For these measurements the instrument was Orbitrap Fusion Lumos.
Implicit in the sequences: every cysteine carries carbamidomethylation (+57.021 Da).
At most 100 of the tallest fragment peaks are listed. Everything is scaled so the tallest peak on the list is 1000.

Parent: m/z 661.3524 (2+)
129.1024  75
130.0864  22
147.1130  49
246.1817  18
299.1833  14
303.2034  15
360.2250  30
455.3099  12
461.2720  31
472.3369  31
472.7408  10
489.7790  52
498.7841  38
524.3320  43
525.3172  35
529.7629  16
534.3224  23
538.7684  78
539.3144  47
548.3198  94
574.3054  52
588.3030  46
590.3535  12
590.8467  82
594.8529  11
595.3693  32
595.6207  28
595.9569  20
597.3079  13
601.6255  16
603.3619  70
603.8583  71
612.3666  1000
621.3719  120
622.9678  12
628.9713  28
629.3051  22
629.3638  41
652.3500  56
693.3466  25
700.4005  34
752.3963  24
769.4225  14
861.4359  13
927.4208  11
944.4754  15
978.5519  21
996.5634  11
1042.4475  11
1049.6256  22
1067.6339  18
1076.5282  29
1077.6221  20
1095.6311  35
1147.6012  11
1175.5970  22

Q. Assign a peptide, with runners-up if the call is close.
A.
  VARKS[+79.9663]APATGGVK | firm

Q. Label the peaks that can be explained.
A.
y1	147.1130
y2	246.1817
y3	303.2034
y4	360.2250
y5	461.2720
y7	629.3638
y8	700.4005
b4	455.3099
b6	693.3466
b8	861.4359
b11	1076.5282
b11²⁺	538.7684
b12	1175.5970
b12²⁺	588.3030
y1-H2O	129.1024
y1-NH3	130.0864
y9-H3PO4	769.4225
b5-H3PO4	524.3320
b6-H3PO4	595.3693
b9-H2O	944.4754
b9-H2O²⁺	472.7408
b11-H3PO4	978.5519
b11-H3PO4²⁺	489.7790
b11-H2O²⁺	529.7629
b12-H3PO4	1077.6221
b12-H3PO4²⁺	539.3144
a12	1147.6012
precursor-H3PO4²⁺	612.3666
precursor-H2O²⁺	652.3500

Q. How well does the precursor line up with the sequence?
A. The error is -0.9 ppm relative to the theoretical m/z of 661.3530.